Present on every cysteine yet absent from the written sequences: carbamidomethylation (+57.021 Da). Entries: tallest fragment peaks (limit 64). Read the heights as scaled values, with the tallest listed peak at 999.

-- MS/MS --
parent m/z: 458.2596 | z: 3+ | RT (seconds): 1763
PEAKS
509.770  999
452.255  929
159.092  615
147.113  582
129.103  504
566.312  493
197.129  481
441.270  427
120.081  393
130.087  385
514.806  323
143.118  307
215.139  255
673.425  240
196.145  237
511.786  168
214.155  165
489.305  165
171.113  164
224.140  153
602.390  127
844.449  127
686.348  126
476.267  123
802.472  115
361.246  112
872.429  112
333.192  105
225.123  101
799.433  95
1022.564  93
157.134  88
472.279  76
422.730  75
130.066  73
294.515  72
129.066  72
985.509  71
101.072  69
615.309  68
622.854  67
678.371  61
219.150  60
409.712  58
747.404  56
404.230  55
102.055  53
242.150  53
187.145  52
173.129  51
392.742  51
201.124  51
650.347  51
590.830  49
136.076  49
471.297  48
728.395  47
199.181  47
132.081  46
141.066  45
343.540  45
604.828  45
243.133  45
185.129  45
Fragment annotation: y(1) +K at 147.113 | y(2) +W at 333.192 | y(3) +A at 404.230 | y(6)^2+ +REE at 409.712 | y(8)^2+ +TV at 509.770 | y(9)^2+ +I at 566.312 | y(10)^2+ +L at 622.854 | b(2) +QL at 242.150 | y(1)-H2O at 129.103 | y(1)-NH3 at 130.087 | b(2)-H2O at 224.140 | b(2)-NH3 at 225.123 | b(8)-H2O^2+ at 476.267 | b(9)-H2O at 1022.564 | b(9)-H2O^2+ at 511.786 | b(10)-H2O^2+ at 604.828 | a(1) at 101.072 | a(2) at 214.155 | prec-H2O^3+ at 452.255 | internal TV-CO at 173.129 | internal IT-CO at 187.145 | internal IT-H2O at 197.129 | internal TV at 201.124 | internal IT at 215.139 | imm E at 102.055 | imm W at 159.092
What it could be:
1) QLITVREEAWK	secure
Mods: none
Formula: C62H101N17O18
Source protein: Supervillin (SVIL, O95425)
Organism: Homo sapiens
Measured neutral mass: 1371.757 Da
Residues whose order the peaks leave open: T4-V5, R6-E8

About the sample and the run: This sample is of Homo sapiens origin. Cleavage enzyme: trypsin. MS2 fragmentation method: HCD.